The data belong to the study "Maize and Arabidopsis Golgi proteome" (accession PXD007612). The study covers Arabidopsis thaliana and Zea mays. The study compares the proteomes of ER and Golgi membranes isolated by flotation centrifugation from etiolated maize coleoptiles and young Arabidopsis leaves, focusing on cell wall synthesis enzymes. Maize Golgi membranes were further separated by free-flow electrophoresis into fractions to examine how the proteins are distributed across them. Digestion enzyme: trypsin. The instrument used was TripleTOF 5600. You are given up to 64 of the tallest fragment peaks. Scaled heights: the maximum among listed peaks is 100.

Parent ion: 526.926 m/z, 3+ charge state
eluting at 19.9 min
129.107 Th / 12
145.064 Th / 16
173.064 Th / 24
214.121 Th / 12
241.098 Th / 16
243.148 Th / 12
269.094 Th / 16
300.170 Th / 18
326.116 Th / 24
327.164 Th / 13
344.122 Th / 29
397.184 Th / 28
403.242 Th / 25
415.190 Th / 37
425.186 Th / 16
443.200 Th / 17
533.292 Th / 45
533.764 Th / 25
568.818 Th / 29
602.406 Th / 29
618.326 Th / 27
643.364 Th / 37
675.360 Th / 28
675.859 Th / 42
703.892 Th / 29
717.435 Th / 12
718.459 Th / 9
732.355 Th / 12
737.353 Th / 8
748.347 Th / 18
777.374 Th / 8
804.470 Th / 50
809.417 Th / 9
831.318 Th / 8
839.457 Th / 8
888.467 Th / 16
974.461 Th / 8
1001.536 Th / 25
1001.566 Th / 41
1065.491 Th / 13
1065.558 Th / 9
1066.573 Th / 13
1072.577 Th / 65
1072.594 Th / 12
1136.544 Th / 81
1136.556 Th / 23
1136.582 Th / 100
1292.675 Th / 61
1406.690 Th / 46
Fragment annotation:
a2	145.064
b2	173.064
int(GGV)	214.121
b4-H2O	269.094
b5-H2O	326.116
b5	344.122
b6-H2O	425.186
b6	443.200
y10^2	533.292
y11^2	568.818
y5	602.406
y12^2	618.326
y14-CH4SO^2	643.364
y14^2	675.360
y14^2 M+1	675.859
y15^2	703.892
y6	717.435
y16^2	732.355
y7	804.470
y10	1065.558
y11-CH4SO	1072.594
y11	1136.582
y13	1292.675
y15	1406.690
ID: DGGGGVAGGM(ox)SDSVLRK
Probability correct: 0.99
Close rivals: n/a
Mods: oxidation on M10 | Molecular formula: C62H107N21O25S | Calculated mass: 1577.7468 Da | Precursor neutral mass: 1577.756 Da | Residues the ladder does not order: G8-M10, S13-K17